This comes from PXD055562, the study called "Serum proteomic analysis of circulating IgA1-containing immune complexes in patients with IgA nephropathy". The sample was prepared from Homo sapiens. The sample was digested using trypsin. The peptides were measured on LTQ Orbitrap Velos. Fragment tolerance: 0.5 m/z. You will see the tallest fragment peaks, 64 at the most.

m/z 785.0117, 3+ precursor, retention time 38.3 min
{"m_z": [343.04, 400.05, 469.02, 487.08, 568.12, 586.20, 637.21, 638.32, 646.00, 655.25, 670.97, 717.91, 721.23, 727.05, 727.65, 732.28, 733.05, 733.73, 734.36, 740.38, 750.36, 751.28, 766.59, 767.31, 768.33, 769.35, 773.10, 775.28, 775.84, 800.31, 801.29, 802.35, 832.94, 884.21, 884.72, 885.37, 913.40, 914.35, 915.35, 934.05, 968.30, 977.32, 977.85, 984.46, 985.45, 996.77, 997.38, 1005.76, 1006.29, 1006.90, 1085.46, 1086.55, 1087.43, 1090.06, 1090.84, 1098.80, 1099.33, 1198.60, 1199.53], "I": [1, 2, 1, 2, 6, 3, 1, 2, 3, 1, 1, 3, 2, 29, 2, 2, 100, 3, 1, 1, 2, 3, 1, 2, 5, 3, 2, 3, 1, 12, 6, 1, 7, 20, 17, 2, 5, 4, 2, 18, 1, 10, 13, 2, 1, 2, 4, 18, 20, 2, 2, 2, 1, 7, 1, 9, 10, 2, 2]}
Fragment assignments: y19^3 (733.05), y19-H2O^3 (727.05), y18^2 (1006.29), y15^2 (884.21), y16^2 (934.05), y17^2 (977.85), y19^2 (1099.33), y14^2 (832.94), y19-H2O^2 (1090.06), y12^2 (717.91), y13^2 (775.28), b6 (586.20), b5 (487.08), b4 (400.05)
Top candidate: GVWGSVCDDNWGEKEDQVVCK, 99%
Theoretical neutral mass: 2352.0151 Da
Mass error: -0.8 ppm
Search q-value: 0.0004
Observed mass: 2352.013 Da